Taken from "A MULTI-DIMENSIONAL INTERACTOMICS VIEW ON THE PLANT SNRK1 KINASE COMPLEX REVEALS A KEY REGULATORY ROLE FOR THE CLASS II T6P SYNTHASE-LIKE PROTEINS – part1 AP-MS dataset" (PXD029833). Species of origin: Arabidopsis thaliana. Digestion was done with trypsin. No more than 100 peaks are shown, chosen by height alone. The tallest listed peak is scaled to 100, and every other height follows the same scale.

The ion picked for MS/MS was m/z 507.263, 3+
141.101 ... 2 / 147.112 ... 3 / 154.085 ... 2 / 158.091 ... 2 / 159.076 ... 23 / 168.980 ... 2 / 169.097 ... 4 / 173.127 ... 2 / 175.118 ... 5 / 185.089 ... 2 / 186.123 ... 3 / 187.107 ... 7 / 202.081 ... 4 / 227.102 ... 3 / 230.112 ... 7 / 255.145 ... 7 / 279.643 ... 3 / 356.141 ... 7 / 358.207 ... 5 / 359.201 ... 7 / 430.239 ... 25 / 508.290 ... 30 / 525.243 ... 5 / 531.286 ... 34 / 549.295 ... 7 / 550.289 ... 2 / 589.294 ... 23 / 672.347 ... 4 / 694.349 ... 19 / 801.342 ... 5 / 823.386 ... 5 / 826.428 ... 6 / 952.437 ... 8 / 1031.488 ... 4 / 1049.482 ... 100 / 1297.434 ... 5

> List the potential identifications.
SAAIKPEEYTASPR
P(correct): 99%

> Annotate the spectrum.
1049.482 -> y9, 531.286 -> y5, 430.239 -> y4, 159.076 -> b2, 589.294 -> y10(2+), 694.349 -> y6, 952.437 -> y8, 359.201 -> y3, 255.145 -> y2-NH3, 230.112 -> b3, 356.141 -> internal PEE, 826.428 -> b8, 175.118 -> y1, 525.243 -> y9(2+), 823.386 -> y7, 672.347 -> y12-H2O(2+), 227.102 -> internal PE, 185.089 -> internal SP, 158.091 -> y1-NH3

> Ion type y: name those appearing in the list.
y1, y3, y4, y5, y6, y7, y8, y9 and y10.

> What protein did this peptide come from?
FCS-Like Zinc finger 13 (FLZ13, Q8GRN0), residues 24 to 37 (not unique: other genes encoding it, 4).